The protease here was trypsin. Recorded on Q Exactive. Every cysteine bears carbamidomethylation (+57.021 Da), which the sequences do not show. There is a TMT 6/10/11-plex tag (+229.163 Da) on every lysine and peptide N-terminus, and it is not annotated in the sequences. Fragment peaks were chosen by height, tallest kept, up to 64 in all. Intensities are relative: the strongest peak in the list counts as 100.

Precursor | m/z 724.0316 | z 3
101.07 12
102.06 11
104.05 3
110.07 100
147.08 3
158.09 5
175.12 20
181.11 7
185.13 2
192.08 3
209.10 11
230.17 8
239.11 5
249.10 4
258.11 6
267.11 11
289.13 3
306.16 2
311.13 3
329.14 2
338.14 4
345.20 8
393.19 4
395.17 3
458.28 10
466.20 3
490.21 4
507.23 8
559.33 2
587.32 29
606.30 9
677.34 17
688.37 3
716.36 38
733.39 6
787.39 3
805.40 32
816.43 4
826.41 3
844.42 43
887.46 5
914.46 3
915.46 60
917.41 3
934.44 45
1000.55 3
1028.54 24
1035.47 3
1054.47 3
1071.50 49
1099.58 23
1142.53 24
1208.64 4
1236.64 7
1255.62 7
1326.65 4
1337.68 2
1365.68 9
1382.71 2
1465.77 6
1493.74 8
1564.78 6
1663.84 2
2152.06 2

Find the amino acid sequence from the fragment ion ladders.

The precursor, m/z 724.0316 with charge state 3+, has neutral mass 2169.073 Da.

Reading the y ions from the C-terminus, with water plus a proton (19.018) as the start:
y1 175.12: +156.10 = R
y2 306.16: +131.04 = M
y3 393.19: +87.03 = S
y4 507.23: +114.04 = N
y5 606.30: +99.07 = V
y6 677.34: +71.04 = A
y7 805.40: +128.06 = Q
y8 934.44: +129.04 = E
y9 1071.50: +137.06 = H
y10 1142.53: +71.03 = A
y11 1255.62: +113.09 = L/I
y12 1326.65: +71.03 = A
Gap from the last y ion to MH+: 843.43 = unidentified residues

Take a proton (1.007) as the start and read the b series from the N-terminus:
b1 345.20: +344.19 = D with the terminal +229.16
b2 458.28: +113.08 = L/I
b3 587.32: +129.04 = E
b4 716.36: +129.04 = E
b5 844.42: +128.06 = Q
b6 915.46: +71.04 = A
b7 1028.54: +113.08 = L/I
b8 1099.58: +71.04 = A
b9 1236.64: +137.06 = H
b10 1365.68: +129.04 = E
b11 1493.74: +128.06 = Q
b12 1564.78: +71.04 = A
b13 1663.84: +99.06 = V

Matched to DLEEQALAHEQAVNSMR, 2169.069 Da calc. The mass differences alone cannot distinguish L from I.

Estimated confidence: 99%
Fragment ions: 101.07 Imm-Q, 102.06 Imm-E, 104.05 Imm-M, 110.07 Imm-H, 158.09 y1-NH3, 175.12 y1, 181.11 int. AH-CO, 185.13 int. AL, 209.10 int. AH, 230.17 whole tag, 239.11 int. HE-CO, 249.10 int. HE-H2O, 258.11 int. EQ, 267.11 int. HE, 289.13 y2-NH3, 306.16 y2, 311.13 int. EQA-H2O, 329.14 int. EQA, 338.14 int. AHE, 345.20 b1, 393.19 y3, 395.17 int. HEQ, 458.28 b2, 466.20 int. AHEQ, 490.21 y4-NH3, 507.23 y4, 559.33 a3, 587.32 b3, 606.30 y5, 677.34 y6, 688.37 a4, 716.36 b4, 787.39 y7-H2O, 805.40 y7, 816.43 a5, 826.41 b5-H2O, 844.42 b5, 887.46 a6, 915.46 b6, 917.41 y8-NH3, 934.44 y8, 1000.55 a7, 1028.54 b7, 1054.47 y9-NH3, 1071.50 y9, 1099.58 b8, 1142.53 y10, 1208.64 a9, 1236.64 b9, 1255.62 y11, 1326.65 y12, 1337.68 a10, 1365.68 b10, 1493.74 b11, 1564.78 b12, 1663.84 b13